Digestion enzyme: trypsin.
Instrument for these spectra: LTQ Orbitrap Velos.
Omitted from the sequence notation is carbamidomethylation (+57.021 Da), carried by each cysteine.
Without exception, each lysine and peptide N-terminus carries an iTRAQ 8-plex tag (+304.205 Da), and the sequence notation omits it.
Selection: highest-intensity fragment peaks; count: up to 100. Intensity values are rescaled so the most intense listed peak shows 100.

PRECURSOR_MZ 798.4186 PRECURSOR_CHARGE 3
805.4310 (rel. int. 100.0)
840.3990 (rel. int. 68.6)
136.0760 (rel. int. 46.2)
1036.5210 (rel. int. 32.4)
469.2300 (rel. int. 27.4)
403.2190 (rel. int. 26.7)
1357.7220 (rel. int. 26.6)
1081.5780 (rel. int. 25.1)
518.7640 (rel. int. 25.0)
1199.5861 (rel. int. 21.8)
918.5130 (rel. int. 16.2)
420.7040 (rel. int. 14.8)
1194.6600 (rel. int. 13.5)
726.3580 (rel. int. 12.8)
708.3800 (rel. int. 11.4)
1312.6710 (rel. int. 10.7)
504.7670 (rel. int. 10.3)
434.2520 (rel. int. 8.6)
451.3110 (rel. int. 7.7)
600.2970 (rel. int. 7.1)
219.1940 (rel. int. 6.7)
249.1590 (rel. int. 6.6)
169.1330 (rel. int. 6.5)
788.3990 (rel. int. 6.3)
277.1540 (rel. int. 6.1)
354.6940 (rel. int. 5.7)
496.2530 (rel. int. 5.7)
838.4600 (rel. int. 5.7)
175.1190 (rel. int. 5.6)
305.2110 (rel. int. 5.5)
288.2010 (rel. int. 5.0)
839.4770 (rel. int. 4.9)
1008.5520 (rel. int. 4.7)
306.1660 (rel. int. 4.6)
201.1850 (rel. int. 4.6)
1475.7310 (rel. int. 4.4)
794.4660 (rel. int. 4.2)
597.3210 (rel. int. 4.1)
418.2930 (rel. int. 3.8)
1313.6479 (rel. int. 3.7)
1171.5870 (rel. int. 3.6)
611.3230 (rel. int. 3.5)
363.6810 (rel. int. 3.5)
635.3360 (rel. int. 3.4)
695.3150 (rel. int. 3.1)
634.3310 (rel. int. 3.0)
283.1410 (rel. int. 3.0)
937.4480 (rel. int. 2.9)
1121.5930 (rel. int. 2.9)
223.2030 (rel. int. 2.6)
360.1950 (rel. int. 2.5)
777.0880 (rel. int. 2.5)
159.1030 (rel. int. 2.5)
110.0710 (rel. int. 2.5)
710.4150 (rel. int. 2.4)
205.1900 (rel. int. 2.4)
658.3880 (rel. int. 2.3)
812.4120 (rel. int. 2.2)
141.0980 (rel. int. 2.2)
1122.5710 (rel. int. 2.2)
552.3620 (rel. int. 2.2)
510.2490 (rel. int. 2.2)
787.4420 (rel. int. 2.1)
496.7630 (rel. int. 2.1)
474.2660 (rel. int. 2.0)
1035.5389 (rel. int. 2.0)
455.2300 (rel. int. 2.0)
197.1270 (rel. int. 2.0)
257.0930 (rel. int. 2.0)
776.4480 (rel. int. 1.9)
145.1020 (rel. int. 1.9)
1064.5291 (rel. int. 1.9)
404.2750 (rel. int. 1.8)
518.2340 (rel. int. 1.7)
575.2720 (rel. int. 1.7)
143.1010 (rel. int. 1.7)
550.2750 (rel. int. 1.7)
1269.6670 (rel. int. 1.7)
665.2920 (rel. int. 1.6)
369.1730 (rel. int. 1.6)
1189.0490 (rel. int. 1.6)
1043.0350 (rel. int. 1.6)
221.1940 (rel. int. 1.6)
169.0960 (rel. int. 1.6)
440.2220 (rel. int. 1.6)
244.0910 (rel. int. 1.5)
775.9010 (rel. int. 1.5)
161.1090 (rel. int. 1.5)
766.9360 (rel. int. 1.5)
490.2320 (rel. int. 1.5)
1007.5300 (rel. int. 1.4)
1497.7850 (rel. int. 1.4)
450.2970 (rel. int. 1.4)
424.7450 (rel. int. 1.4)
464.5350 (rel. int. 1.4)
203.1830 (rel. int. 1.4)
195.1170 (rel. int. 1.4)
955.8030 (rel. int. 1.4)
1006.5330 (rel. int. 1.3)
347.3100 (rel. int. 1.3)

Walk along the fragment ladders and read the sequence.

The precursor at m/z 798.4186 with charge 3+ has a neutral mass of 2392.234 Da.

y series from the C-terminal end, starting value H2O + H+ (19.018):
y1 175.1190: +156.1012 = R
y2 288.2010: +113.0820 = L/I
y? 474.2660: +186.0650 = a gap that may be W, or A + D, or E + G (this step gives no order)
y? 611.3230: +137.0570 = H
y? 708.3800: +97.0570 = P
y? 805.4310: +97.0510 = P
y? 918.5130: +113.0820 = L/I
y? 1081.5780: +163.0650 = Y
y? 1194.6600: +113.0820 = L/I
y? 1357.7220: +163.0620 = Y
Last y ion to whole peptide (MH+): 1035.52 = an unread stretch

The b-ion series, read from the N-terminus, with a start of 1.007 (one proton):
b1 434.2520: +433.2447 = E with the terminal +304.21
b2 597.3210: +163.0690 = Y
b3 726.3580: +129.0370 = E
b4 840.3990: +114.0410 = N
b5 937.4480: +97.0490 = P
b6 1036.5210: +99.0730 = V
b7 1199.5861: +163.0651 = Y
b8 1312.6710: +113.0849 = L/I
b9 1475.7310: +163.0600 = Y

These singly charged ions give only part of the sequence: EYENPVYLYLPPH<gap 186.0650>LR. Read L as L or I.

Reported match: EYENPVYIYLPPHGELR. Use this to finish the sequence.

Gap 186.0650 -> GE (186.064)
The peptide's calculated mass is 2392.237 Da.

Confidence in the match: high, 99%
Fragment matches: 110.0710 imm(H), 136.0760 imm(Y), 169.1330 int(PV-CO), 175.1190 y_1, 197.1270 int(PV), 244.0910 int(EN), 249.1590 int(YI-CO), 277.1540 int(YI), 288.2010 y_2, 305.2110 cleaved tag, 306.1660 y_5^2, 354.6940 y_6^2, 403.2190 y_7^2, 434.2520 b_1, 474.2660 y_4, 518.2340 int(PPHGE), 597.3210 b_2, 611.3230 y_5, 708.3800 y_6, 726.3580 b_3, 788.3990 y_7-NH3, 805.4310 y_7, 812.4120 a_4, 840.3990 b_4, 918.5130 y_8, 937.4480 b_5, 1036.5210 b_6, 1081.5780 y_9, 1171.5870 a_7, 1194.6600 y_10, 1199.5861 b_7, 1312.6710 b_8, 1357.7220 y_11, 1475.7310 b_9